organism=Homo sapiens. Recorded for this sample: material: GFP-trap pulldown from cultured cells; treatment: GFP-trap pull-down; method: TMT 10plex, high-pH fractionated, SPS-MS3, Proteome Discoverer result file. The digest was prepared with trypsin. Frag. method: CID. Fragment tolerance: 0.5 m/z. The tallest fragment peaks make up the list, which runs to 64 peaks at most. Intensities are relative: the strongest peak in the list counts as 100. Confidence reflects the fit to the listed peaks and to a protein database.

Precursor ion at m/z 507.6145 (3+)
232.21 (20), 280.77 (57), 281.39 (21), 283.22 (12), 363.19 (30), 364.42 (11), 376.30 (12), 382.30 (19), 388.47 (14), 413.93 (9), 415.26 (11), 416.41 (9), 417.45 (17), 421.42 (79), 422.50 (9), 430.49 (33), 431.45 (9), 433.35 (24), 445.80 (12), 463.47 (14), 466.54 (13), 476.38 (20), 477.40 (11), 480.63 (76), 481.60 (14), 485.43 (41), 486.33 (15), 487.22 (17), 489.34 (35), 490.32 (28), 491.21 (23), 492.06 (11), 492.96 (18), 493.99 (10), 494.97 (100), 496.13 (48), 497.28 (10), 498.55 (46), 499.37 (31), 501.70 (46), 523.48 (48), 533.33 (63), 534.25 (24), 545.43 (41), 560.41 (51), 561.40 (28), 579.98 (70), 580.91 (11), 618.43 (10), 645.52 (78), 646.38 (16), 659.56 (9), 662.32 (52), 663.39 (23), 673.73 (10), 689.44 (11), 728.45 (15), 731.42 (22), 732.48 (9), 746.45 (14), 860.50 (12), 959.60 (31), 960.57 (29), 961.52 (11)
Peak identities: 232.21 is y2 +GR | 363.19 is y3 +M | 476.38 is y4 +L | 533.33 is y5 +G | 662.32 is y6 +E | 388.47 is y7^2+ +I | 659.56 is b5 | 746.45 is b6 +S | 430.49 is b7^2+ +I | 494.97 is b8^2+ +E | 523.48 is b9^2+ +G | 579.98 is b10^2+ +L | 645.52 is b11^2+ +M | 421.42 is b7-H2O^2+ | 501.70 is parent-H2O^3+ | 534.25 is y5 isotope | 663.39 is y6 isotope
ID: (tmt)-AISSASIEGLMGR
Probability correct: 99%
PTMs: a TMT 6/10/11-plex tag on the N-terminus; Theoretical neutral mass: 1519.8231 Da; Precursor error: -1.0 ppm; Share of listed intensity explained: 42%; Cleavages seen: 7 of 12; Protein: Nuclear receptor corepressor 2 (NCOR2, Q9Y618); Residues: 1321-1333; Protein's organism: Homo sapiens; Measured neutral mass: 1519.822 Da; Order taken from the database: A1-A5, G12-R13